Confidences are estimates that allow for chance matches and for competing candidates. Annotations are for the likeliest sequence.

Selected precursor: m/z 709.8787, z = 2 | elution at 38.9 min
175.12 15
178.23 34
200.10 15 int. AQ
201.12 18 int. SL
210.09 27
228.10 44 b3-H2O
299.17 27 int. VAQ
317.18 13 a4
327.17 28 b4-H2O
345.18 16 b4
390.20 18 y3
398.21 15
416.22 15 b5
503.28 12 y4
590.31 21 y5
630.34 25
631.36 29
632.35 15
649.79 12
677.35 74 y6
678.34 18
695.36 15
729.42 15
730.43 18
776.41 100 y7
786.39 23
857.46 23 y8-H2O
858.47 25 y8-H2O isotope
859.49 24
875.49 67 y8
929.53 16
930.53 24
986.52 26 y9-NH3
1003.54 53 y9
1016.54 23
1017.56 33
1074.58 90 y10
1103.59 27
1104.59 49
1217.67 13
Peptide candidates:
1. ASSVAQVVSSLQDK	confident, 99%
PTMs: none
Formula: C59H103N17O23
Precursor error: +1.1 ppm
Explained intensity: 59%
Backbone bonds with an ion: 8 of 13
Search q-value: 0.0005
Residues whose order the peaks leave open: A1-V4, Q12-K14

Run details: Sample: Pyropia haitanensis. Digestion protease: trypsin. For these measurements the instrument was Orbitrap Fusion Lumos and fragmentation was done by HCD.